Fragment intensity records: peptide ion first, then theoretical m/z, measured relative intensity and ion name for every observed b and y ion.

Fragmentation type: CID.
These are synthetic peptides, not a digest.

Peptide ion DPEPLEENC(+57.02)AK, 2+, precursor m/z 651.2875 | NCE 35
213.09 5 b2
218.15 1 y2
342.13 28 b3
378.18 2 y3
432.20 2 y7 2+
439.18 1 b4
480.73 21 y8 2+
492.22 7 y4
545.25 8 y9 2+
552.27 3 b5
593.77 7 y10 2+
621.27 14 y5
681.31 5 b6
750.31 10 y6
810.35 2 b7
863.39 4 y7
924.39 1 b8
960.45 100 y8
1084.43 1 b9
1089.49 4 y9
1155.46 2 b10

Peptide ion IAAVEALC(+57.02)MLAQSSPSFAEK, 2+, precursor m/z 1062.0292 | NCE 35
347.19 6 y3
355.23 1 b4
484.28 1 b5
494.26 6 y4
526.26 1 y10 2+
555.31 4 b6
581.29 3 y5
648.32 1 y12 2+
668.40 6 b7
678.35 100 y6
728.33 1 y13 2+
765.38 88 y7
784.88 1 y14 2+
820.39 1 y15 2+
828.43 5 b8
852.41 66 y8
884.92 1 y16 2+
934.45 1 y17 2+
959.47 27 b9
980.47 41 y9
1005.49 1 y19 2+
1051.51 33 y10
1072.55 19 b10
1143.59 43 b11
1164.59 15 y11
1271.65 46 b12
1295.63 11 y12
1358.68 51 b13
1445.71 14 b14
1455.66 17 y13
1542.77 1 b15
1568.74 4 y14
1629.80 2 b16
1639.78 3 y15
1768.82 2 y16
1776.87 7 b17
1847.90 6 b18
1976.95 5 b19

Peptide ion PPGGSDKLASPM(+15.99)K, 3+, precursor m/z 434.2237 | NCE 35
147.11 2 y1
195.11 1 b2
239.62 1 y4 2+
252.13 1 b3
275.14 1 y5 2+
294.15 1 y2
309.16 2 b4
320.16 2 b7 2+
331.68 10 y6 2+
376.70 31 b8 2+
391.20 13 y3
395.73 25 y7 2+
396.19 25 b5
412.22 15 b9 2+
453.24 1 y8 2+
455.74 1 b10 2+
478.23 30 y4
496.76 1 y9 2+
504.26 1 b11 2+
511.21 21 b6
525.27 2 y10 2+
549.27 50 y5
553.78 8 y11 2+
577.78 10 b12 2+
602.31 100 y12 2+
639.31 35 b7
662.35 15 y6
752.39 1 b8
790.45 1 y7
823.43 1 b9
910.46 1 b10
1049.53 1 y10

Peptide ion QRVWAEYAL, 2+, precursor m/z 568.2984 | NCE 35
203.14 6 y2
285.17 2 b2
321.18 1 b5 2+
366.20 9 y3
384.24 3 b3
385.70 1 b6 2+
467.23 37 b7 2+
495.24 6 y4
502.75 100 b8 2+
641.35 6 b5
752.36 2 y6
770.39 19 b6
851.43 2 y7
933.46 19 b7
1004.49 9 b8
1007.53 1 y8

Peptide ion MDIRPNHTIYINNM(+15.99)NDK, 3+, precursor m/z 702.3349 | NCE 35
247.07 2 b2
262.11 2 y4 2+
262.14 2 y2
307.16 1 b5 2+
319.13 1 y5 2+
360.16 13 b3
364.18 1 b6 2+
376.16 4 y6 2+
376.18 4 y3
432.70 14 y7 2+
432.71 14 b7 2+
483.23 71 b8 2+
514.23 8 y8 2+
523.22 4 y4
539.78 62 b9 2+
570.77 4 y9 2+
613.31 21 b5
621.30 94 y10 2+
621.31 94 b10 2+
637.26 16 y5
677.85 25 b11 2+
727.36 7 b6
734.87 17 b12 2+
746.85 1 y12 2+
751.30 60 y6
795.37 2 y13 2+
864.39 66 y7
864.41 66 b7
865.41 30 b14 2+
873.42 2 y14 2+
922.43 7 b15 2+
929.97 8 y15 2+
965.46 6 b8
979.95 20 b16 2+
987.48 6 y16 2+
1027.45 100 y8
1078.55 8 b9
1140.54 31 y9
1241.58 7 y10
1241.61 7 b10
1354.69 1 b11
1492.68 1 y12

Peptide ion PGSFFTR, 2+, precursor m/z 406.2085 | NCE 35
155.08 29 b2
175.12 6 y1
242.11 16 b3
276.17 13 y2
285.66 1 y4 2+
329.17 1 y5 2+
389.18 9 b4
423.24 46 y3
536.25 4 b5
570.30 34 y4
637.30 1 b6
657.34 78 y5
714.36 100 y6

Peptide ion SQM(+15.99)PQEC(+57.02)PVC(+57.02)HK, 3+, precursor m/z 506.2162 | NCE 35
147.11 1 y1
216.10 21 b2
222.60 1 y3 2+
272.14 1 y4 2+
284.17 1 y2
320.67 4 y5 2+
363.13 8 b3
400.68 7 y6 2+
444.20 3 y3
465.20 2 y7 2+
529.23 2 y8 2+
543.27 1 y4
577.76 85 y9 2+
588.24 3 b5
640.32 16 y5
651.28 100 y10 2+
685.77 2 b11 2+
715.30 1 y11 2+
717.29 4 b6
800.35 2 y6
877.32 1 b7
929.40 1 y7
1057.46 1 y8
1073.44 1 b9
1233.47 1 b10

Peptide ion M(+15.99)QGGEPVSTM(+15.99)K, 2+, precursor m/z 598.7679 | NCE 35
276.10 25 b2
291.15 1 y5 2+
294.15 5 y2
333.12 9 b3
339.68 2 y6 2+
390.14 5 b4
395.20 10 y3
404.20 1 y7 2+
432.71 1 y8 2+
482.23 46 y4
519.19 43 b5
525.25 3 y10 2+
581.30 43 y5
616.24 2 b6
678.35 100 y6
715.31 25 b7
802.34 4 b8
807.39 7 y7
864.41 22 y8
903.39 4 b9
921.43 75 y9
1049.49 2 y10
1050.42 6 b10

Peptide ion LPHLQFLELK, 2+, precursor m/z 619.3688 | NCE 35
211.14 1 b2
260.20 5 y2
348.20 1 b3
389.23 1 y6 2+
389.24 1 y3
445.77 1 y7 2+
461.29 1 b4
502.32 1 y4
514.30 100 y8 2+
562.83 10 y9 2+
589.35 1 b5
649.39 1 y5
736.41 1 b6
777.45 5 y6
849.50 1 b7
890.53 5 y7
978.54 6 b8
1027.59 3 y8
1091.62 2 b9
1124.65 1 y9

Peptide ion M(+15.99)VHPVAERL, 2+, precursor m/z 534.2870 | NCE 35
241.12 1 b4 2+
247.11 4 b2
288.20 4 y2
294.18 1 y5 2+
326.17 1 b6 2+
342.71 8 y6 2+
384.17 36 b3
390.69 1 b7 2+
411.24 61 y7 2+
417.25 5 y3
460.77 2 y8 2+
468.74 31 b8 2+
481.22 3 b4
488.28 8 y4
580.29 3 b5
587.35 4 y5
651.33 2 b6
684.40 100 y6
780.37 4 b7
821.46 15 y7
920.53 1 y8
936.47 1 b8

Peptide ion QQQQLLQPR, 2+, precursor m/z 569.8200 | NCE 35
175.12 4 y1
257.12 7 b2
257.16 7 y4 2+
272.17 100 y2
313.70 1 y5 2+
377.73 1 y6 2+
385.18 4 b3
400.23 84 y3
441.76 6 y7 2+
513.24 37 b4
513.31 37 y4
626.33 25 b5
626.40 25 y5
739.41 15 b6
754.46 13 y6
867.47 20 b7
882.52 14 y7
964.52 3 b8
1010.57 1 y8

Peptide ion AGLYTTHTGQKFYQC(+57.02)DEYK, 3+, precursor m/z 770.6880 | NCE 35
220.11 1 y3 2+
242.15 3 b3
310.18 15 y2
405.21 5 b4
423.21 2 b8 2+
439.22 10 y3
451.72 1 b9 2+
503.20 2 y7 2+
506.26 2 b5
554.25 5 y4
576.74 4 y8 2+
579.80 6 b11 2+
607.31 3 b6
640.78 9 y9 2+
653.33 17 b12 2+
714.28 13 y5
733.32 11 y11 2+
734.86 19 b13 2+
744.37 12 b7
783.85 12 y12 2+
798.89 4 b14 2+
842.33 13 y6
845.42 8 b8
852.38 34 y13 2+
878.91 4 b15 2+
902.90 42 y14 2+
936.42 26 b16 2+
953.43 100 y15 2+
1000.94 52 b17 2+
1005.40 24 y7
1030.50 17 b10
1034.96 83 y16 2+
1082.48 23 b18 2+
1091.50 14 y17 2+
1120.01 2 y18 2+
1152.47 19 y8
1158.59 3 b11
1280.56 2 y9
1305.66 1 b12
1408.62 1 y10
1465.64 1 y11
1468.72 1 b13
1566.69 1 y12
1596.78 1 b14

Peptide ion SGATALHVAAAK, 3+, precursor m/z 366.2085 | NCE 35
145.06 15 b2
145.10 15 y3 2+
147.11 1 y1
180.62 1 y4 2+
216.10 6 b3
218.15 1 y2
230.15 1 y5 2+
289.19 1 y3
298.68 3 y6 2+
317.15 2 b4
319.67 2 b7 2+
355.22 10 y7 2+
360.22 1 y4
369.20 1 b8 2+
388.18 1 b5
390.74 16 y8 2+
404.72 1 b9 2+
440.24 1 b10 2+
459.29 4 y5
475.76 1 b11 2+
476.78 100 y10 2+
501.27 1 b6
505.29 27 y11 2+
596.35 3 y6
638.33 1 b7
709.44 1 y7
737.39 1 b8
780.47 1 y8
808.43 1 b9
879.47 1 b10
881.52 1 y9

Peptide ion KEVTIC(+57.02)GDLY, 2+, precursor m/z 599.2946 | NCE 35
182.08 21 y1
258.14 5 b2
286.18 7 b5 2+
295.17 16 y2
357.21 23 b3
366.19 1 b6 2+
394.70 2 b7 2+
410.19 1 y3
452.22 11 b8 2+
458.26 14 b4
467.21 15 y4
508.76 36 b9 2+
571.34 94 b5
627.24 74 y5
731.38 49 b6
740.33 13 y6
788.40 6 b7
841.38 24 y7
903.42 39 b8
940.44 4 y8
1016.51 100 b9
1069.49 1 y9